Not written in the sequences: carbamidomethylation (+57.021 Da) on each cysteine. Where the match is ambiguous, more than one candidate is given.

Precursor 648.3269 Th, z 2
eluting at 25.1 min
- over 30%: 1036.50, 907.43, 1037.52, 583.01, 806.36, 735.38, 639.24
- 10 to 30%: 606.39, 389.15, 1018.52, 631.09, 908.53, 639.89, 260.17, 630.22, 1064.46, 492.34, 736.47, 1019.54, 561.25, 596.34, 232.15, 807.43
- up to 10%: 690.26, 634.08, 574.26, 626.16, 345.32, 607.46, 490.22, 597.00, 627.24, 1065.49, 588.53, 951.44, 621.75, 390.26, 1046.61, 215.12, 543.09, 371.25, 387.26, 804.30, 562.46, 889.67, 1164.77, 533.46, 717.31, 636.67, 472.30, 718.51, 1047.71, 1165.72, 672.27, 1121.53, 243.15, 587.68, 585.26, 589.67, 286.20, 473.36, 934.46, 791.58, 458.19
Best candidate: MKETAENFLGR
Estimated probability: 0.99
Modified residues: none
Chemical formula: C55H90N16O18S
Error: +4.1 ppm
Backbone bonds with an ion: 10 of 10
Protein match: Heat shock 70 kDa protein, mitochondrial, putative (Tb06.4F7.750, Q585X3)
Location: 148-158
Residues whose order the peaks leave open: none
Marked peaks: y9+ 1036.50, y8+ 907.43, y9+ isotope 1037.52, y10++ 583.01, y7+ 806.36, y6+ 735.38, parent-H2O++ 639.24, y5+ 606.39, b3+ 389.15, y9-H2O+ 1018.52, y8+ isotope 908.53, b2+ 260.17, b9+ 1064.46, y4+ 492.34, y6+ isotope 736.47, y9-H2O+ isotope 1019.54, b5+ 561.25, y2+ or a2+ 232.15, y7+ isotope 807.43, b6+ 690.26, y3+ 345.32, y5+ isotope 607.46, b4+ 490.22, b9+ isotope 1065.49, b8+ 951.44, b3+ isotope 390.26, b9-H2O+ 1046.61, y2-NH3+ 215.12, b3-H2O+ 371.25, b7+ 804.30, y6-H2O+ 717.31, b4-H2O+ 472.30, b9-H2O+ isotope 1047.71, b6-H2O+ 672.27, b10+ 1121.53, b2-NH3+ 243.15, b8-NH3+ 934.46

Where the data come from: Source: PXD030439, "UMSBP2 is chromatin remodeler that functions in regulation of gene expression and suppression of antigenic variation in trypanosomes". The sample was sourced from Trypanosoma brucei. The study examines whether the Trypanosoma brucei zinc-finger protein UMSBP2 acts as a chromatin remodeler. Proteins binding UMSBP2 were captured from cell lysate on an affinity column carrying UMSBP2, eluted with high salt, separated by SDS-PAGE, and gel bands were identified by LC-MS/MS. Experimental condition: material: cell lysate; treatment: affinity pull-down with TbUMSBP2 bait; extract: high-salt eluate, SDS-PAGE gel band, tryptic digest. Protease for the digest: trypsin. The measurements used LTQ Orbitrap as the mass spectrometer and CID for fragmentation. Fragment m/z values are accurate only to about 0.5.